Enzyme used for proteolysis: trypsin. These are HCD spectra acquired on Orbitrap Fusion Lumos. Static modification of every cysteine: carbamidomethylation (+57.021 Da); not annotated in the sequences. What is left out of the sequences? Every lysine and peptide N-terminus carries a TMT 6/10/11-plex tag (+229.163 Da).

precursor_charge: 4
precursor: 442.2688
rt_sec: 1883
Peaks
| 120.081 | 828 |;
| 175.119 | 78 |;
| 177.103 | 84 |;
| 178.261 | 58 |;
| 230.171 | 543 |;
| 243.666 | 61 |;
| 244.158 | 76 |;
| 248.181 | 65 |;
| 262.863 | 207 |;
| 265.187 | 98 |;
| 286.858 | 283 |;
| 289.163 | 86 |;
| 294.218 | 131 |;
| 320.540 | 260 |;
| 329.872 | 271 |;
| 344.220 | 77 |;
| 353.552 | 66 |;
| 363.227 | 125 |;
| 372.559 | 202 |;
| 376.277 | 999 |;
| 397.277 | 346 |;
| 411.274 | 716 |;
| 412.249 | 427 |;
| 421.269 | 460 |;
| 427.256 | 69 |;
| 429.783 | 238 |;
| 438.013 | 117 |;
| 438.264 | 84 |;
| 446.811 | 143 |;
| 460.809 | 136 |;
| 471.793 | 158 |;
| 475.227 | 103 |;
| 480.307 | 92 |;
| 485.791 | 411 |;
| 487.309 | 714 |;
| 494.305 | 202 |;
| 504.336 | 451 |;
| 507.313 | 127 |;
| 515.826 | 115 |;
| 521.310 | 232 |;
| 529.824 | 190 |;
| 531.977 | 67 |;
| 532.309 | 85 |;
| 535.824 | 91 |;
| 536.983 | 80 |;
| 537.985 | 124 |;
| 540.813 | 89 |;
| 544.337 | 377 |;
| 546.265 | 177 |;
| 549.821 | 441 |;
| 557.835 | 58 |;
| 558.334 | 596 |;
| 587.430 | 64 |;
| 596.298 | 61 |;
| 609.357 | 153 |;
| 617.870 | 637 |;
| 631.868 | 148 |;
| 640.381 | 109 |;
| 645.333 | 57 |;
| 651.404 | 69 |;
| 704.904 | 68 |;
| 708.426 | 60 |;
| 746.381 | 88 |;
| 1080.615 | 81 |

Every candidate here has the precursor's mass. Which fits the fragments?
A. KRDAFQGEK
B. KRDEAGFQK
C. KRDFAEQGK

Option B. Looking at matched b and y ions, we get 5 for A, 15 for B and 5 for C.

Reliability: confident
Interpreted peaks: 376.28 = y1, 120.08 = imm(F), 487.31 = y2-NH3, 558.33 = b6++, 230.17 = cleaved tag, 421.27 = b3-NH3++, 504.34 = y2, 549.82 = b6-NH3++, 485.79 = b4-NH3++, 286.86 = b3+++, 329.87 = b4+++, 429.78 = b3++, 521.31 = b5-NH3++, 372.56 = b6+++, 494.31 = b4++, 529.82 = b5++, 631.87 = b7++, 294.22 = b1++, 438.01 = p-NH3++++, 438.26 = p-NH3++++ iso1, 244.16 = y2-NH3++, 651.40 = y3, 353.55 = b5+++, 587.43 = b1, 708.43 = y4
Apparently also in the isolation window: KPHVVTVAGENR, charge 4, m/z 442.02; its peaks: 175.12 = y1, 289.16 = y2, 475.23 = y4, 546.27 = y5, 645.33 = y6, 746.38 = y7